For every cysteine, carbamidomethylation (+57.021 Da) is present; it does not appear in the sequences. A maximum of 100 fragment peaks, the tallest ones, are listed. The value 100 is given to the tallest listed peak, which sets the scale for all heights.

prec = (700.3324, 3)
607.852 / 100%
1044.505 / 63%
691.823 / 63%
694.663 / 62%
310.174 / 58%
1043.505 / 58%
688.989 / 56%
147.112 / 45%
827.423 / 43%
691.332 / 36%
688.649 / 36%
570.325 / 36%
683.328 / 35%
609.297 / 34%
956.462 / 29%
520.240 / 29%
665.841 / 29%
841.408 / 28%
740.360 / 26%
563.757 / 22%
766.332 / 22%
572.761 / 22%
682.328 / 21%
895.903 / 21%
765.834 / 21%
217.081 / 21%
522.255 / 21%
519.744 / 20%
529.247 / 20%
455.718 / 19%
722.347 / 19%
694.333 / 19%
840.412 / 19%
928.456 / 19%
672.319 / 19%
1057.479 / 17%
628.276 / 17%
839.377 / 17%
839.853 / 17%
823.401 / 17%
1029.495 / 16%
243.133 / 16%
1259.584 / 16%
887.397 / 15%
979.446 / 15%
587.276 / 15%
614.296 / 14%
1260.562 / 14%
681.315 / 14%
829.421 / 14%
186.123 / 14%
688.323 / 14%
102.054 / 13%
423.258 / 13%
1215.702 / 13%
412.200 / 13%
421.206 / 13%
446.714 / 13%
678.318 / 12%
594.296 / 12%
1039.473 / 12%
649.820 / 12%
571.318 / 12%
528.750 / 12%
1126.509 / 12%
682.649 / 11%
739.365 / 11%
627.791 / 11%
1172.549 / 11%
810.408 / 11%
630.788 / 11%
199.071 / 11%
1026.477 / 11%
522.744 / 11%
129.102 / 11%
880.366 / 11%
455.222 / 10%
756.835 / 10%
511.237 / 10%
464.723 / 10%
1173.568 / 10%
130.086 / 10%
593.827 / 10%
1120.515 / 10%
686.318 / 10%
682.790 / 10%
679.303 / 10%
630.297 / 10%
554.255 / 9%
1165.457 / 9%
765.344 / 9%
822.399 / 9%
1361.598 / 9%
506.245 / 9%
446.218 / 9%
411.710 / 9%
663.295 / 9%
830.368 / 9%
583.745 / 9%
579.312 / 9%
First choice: NSHLTSVTSESEQEFLYK
Match probability: 99%
Modified residues: none
Chemical formula: C91H139N23O34
Share of listed intensity explained: 47%
Observed mass: 2097.975 Da
Assignments: 147.112 y1, 310.174 y2, 423.258 y3, 570.325 y4, 827.423 y6, 956.462 y7, 1043.505 y8, 522.255 y8++, 1172.549 y9, 1259.584 y10, 630.297 y10++, 739.365 b7, 840.412 b8, 528.750 b10++, 765.344 b14++, 129.102 y1-H2O, 130.086 y1-NH3, 810.408 y6-NH3, 1026.477 y8-NH3, 722.347 b7-NH3, 822.399 b8-H2O, 823.401 b8-NH3, 411.710 b8-H2O++, 412.200 b8-NH3++, 455.222 b9-H2O++, 455.718 b9-NH3++, 1039.473 b10-NH3, 519.744 b10-H2O++, 520.240 b10-NH3++, 1126.509 b11-NH3, 563.757 b11-NH3++, 627.791 b12-H2O++, 628.276 b12-NH3++, 691.823 b13-H2O++, 756.835 b14-NH3++, 830.368 b15-NH3++, 694.333 prec-H2O+++, 694.663 prec-NH3+++, 199.071 internal SE-H2O, 217.081 internal SE, 102.054 immonium E, 1044.505 y8 isotope

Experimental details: The sample: run type: standard. Ions fragmented via HCD. Source: synthetic peptides.